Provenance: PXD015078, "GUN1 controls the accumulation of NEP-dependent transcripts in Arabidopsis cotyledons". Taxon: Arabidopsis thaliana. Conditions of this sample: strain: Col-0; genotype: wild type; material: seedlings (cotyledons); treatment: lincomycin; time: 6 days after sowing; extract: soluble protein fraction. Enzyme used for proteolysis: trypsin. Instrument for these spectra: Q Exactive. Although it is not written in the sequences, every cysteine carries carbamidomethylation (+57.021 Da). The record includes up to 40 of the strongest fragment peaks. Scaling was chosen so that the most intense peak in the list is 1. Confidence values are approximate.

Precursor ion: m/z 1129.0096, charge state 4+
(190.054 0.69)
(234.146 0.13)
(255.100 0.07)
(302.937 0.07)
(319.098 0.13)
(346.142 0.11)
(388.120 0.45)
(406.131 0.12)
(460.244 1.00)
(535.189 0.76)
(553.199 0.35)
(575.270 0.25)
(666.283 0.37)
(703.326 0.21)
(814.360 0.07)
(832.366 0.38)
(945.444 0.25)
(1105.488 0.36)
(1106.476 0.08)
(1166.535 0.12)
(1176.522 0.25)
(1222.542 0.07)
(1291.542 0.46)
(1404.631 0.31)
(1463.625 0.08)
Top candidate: (ac)-M(ox)ESFLFTSESVNEGHPDKLCDQISDAILDACLEQDPESK - 90%
Modified residues: acetylation on the N-terminus and oxidation on M1
Chemical formula: C190H294N48O73S3
Theoretical neutral mass: 4511.9931 Da
Precursor error: +3.6 ppm
Intensity explained: 93%
Taxon: Arabidopsis thaliana
Observed mass: 4512.009 Da
Marked peaks:
(190.054 0.69) b(1)
(234.146 0.13) y(2)
(255.100 0.07) b(2)-CH4SO
(302.937 0.07) ?
(319.098 0.13) b(2)
(346.142 0.11) ?
(388.120 0.45) b(3)-H2O
(406.131 0.12) b(3)
(460.244 1.00) y(4)
(535.189 0.76) b(4)-H2O
(553.199 0.35) b(4)
(575.270 0.25) y(5)
(666.283 0.37) b(5)
(703.326 0.21) y(6)
(814.360 0.07) y(7)-H2O
(832.366 0.38) y(7)
(945.444 0.25) y(8)
(1105.488 0.36) y(9)
(1106.476 0.08) ?
(1166.535 0.12) ?
(1176.522 0.25) y(10)
(1222.542 0.07) ?
(1291.542 0.46) y(11)
(1404.631 0.31) y(12)
(1463.625 0.08) ?